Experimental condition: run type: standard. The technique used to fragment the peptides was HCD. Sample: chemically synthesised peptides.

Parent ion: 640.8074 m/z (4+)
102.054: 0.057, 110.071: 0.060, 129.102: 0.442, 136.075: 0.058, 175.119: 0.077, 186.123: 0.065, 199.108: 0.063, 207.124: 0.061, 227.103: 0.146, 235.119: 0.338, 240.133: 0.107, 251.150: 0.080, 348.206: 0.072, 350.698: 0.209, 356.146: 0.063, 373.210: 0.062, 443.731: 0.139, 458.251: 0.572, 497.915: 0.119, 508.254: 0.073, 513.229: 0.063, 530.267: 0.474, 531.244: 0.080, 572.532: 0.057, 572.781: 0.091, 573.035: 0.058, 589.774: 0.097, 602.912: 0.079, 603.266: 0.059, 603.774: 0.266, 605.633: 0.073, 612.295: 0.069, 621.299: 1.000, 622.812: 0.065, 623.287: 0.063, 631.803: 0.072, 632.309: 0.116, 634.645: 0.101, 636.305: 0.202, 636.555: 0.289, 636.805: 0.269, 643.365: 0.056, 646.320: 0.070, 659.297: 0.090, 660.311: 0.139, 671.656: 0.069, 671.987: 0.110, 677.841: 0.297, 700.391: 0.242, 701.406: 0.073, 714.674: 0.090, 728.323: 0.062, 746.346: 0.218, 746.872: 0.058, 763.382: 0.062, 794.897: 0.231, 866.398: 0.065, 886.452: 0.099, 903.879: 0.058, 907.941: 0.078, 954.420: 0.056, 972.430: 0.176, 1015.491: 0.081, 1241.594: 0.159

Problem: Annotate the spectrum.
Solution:
mz,ion
621.299,y11++
458.251,y3
530.267,y14+++
235.119,int. PH
677.841,y12++
636.555,precursor-NH3++++
636.805,precursor-NH3++++ M+1
603.774,b11++
700.391,y6
794.897,y14++
350.698,y6++
636.305,precursor-H2O++++
972.430,b9
1241.594,y11
227.103,int. PE
660.311,b12++
443.731,y8++
497.915,y13+++
634.645,y17+++
886.452,y8
572.781,y10++
659.297,b6
1015.491,y9
531.244,b5
251.150,int. HL
907.941,y16++
175.119,y1
508.254,y9++
605.633,y16+++
348.206,int. PHL
612.295,y11-H2O++
186.123,int. GK
866.398,b16++
199.108,int. PE-CO
513.229,b5-H2O
356.146,int. PEE
728.323,b7-H2O
207.124,int. PH-CO
110.071,immonium H
572.532,y20++++
102.054,immonium E
643.365,y5
954.420,b9-H2O

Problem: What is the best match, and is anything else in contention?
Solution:
1) GSEKEQSPEPHLPEEGEGGKPWR - confident, 99%